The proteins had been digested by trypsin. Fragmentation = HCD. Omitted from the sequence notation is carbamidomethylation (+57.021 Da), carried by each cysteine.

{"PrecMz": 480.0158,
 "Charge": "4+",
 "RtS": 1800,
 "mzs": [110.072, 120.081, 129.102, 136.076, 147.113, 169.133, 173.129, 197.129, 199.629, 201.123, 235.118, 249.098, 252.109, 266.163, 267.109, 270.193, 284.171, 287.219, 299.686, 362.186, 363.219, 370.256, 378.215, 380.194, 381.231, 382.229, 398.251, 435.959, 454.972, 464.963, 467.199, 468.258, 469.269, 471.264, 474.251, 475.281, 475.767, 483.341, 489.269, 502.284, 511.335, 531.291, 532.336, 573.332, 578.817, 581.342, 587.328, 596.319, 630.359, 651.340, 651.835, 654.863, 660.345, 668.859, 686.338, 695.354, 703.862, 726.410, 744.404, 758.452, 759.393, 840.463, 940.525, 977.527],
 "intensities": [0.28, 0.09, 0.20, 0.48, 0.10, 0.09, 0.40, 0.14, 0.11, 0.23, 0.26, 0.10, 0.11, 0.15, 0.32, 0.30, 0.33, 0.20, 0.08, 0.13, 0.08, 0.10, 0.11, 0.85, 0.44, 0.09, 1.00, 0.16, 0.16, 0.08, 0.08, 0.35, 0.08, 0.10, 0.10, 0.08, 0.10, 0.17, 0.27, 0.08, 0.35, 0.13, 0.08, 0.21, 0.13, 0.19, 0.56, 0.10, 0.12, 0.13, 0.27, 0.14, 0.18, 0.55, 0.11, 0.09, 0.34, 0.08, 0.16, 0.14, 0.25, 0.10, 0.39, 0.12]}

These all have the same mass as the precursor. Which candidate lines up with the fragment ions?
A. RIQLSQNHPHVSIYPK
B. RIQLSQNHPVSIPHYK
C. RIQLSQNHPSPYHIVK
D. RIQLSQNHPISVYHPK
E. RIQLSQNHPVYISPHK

Option E, RIQLSQNHPVYISPHK. Matches (b and y ions) = 13 for A, 15 for B, 13 for C, 14 for D and 19 for E.

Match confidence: 99%
Peak labels:
b3: 398.251
b10^2: 587.328
b11^2: 668.859
immonium Y: 136.076
int(LS-CO): 173.129
y8: 940.525
b4: 511.335
y4: 468.258
y12^2: 703.862
y2: 284.171
b2: 270.193
immonium H: 110.072
b8^2: 489.269
y11-NH3^2: 651.835
int(HP): 235.118
int(LS): 201.123
y1-H2O: 129.102
y5: 581.342
y11^2: 660.345
a4: 483.341
y6: 744.404
y2-H2O: 266.163
int(PV): 197.129
b10-NH3^2: 578.817
y11-H2O^2: 651.340
b8: 977.527
b3^2: 199.629
int(NH): 252.109
y1: 147.113
y10^2: 596.319
a3: 370.256
b7: 840.463
y12-NH3^2: 695.354
int(PV-CO): 169.133
b5^2: 299.686
int(SQNH): 467.199